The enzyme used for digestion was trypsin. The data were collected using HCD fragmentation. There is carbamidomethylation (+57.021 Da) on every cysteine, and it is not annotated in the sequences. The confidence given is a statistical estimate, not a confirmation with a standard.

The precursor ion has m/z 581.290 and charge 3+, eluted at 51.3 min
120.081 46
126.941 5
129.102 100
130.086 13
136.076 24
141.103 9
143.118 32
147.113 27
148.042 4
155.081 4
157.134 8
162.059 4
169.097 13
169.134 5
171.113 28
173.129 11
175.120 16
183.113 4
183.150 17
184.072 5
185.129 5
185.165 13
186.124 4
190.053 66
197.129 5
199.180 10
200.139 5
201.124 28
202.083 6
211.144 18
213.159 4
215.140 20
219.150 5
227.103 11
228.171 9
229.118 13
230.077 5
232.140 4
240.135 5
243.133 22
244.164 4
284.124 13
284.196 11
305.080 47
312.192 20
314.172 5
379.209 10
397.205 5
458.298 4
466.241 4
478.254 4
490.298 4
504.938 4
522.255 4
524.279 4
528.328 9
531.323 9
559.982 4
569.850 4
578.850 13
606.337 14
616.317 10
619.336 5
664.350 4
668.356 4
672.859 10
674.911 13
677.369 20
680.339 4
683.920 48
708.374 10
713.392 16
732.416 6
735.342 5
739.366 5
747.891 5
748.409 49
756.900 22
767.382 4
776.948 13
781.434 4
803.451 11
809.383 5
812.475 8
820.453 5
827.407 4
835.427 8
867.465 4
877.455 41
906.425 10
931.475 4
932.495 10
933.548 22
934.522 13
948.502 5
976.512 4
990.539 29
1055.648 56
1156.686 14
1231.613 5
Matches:
1) NDPALFEKYSTLSEK - probable
Modified residues: none
Chemical formula: C78H120N18O27
Calculated monoisotopic mass: 1740.8570 Da
Share of listed intensity explained: 22%
Backbone bonds with an ion: 8 of 14
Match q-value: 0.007
Precursor neutral mass: 1740.848 Da
Peaks accounted for:
* 120.081 = imm(F)
* 129.102 = y1-H2O
* 130.086 = y1-NH3
* 136.076 = imm(Y)
* 147.113 = y1
* 202.083 = a2
* 230.077 = b2
* 478.254 = y8^2+
* 504.938 = y13^3+
* 616.317 = y10^2+
* 664.350 = y6
* 672.859 = y11^2+
* 708.374 = y12^2+
* 747.891 = y13-H2O^2+
* 756.900 = y13^2+
* 827.407 = y7
* 1231.613 = y10